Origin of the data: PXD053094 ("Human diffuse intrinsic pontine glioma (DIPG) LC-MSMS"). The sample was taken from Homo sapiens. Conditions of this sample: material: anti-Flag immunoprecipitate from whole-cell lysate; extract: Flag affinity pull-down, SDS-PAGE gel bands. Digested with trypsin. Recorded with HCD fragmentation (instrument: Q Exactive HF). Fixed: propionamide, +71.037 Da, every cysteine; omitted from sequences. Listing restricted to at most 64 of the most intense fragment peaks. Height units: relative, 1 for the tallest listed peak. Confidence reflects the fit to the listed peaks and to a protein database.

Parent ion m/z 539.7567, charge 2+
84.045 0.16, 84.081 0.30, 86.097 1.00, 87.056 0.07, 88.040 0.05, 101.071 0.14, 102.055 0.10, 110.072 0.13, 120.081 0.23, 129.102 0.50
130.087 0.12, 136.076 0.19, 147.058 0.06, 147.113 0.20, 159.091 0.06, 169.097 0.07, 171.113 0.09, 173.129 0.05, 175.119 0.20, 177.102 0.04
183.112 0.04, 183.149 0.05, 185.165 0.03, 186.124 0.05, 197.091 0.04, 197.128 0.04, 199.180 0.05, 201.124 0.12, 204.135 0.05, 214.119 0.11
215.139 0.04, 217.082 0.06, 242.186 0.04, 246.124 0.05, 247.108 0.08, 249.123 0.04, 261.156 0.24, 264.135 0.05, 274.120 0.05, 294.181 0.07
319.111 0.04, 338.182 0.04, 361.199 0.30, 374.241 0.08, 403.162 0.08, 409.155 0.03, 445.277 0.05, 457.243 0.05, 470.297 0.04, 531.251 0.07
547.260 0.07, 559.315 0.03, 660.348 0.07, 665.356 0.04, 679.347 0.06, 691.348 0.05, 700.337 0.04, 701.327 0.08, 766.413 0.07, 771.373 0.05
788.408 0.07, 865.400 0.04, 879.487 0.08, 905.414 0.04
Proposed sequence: VNCSFYFK [0.99]
Modified residues: only the fixed ones
Monoisotopic mass: 1077.4954 Da
Cleavages seen: 5 of 7
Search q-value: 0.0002
Peaks accounted for: {"immonium K-NH3": 84.081, "immonium N": 87.056, "immonium F": 120.081, "y1-H2O": 129.102, "y1-NH3": 130.087, "immonium Y": 136.076, "y1": 147.113, "a2": 186.124, "b2-NH3": 197.091, "b2": 214.119, "y2": 294.181, "y3": 457.243, "y5": 691.348, "y6": 865.400}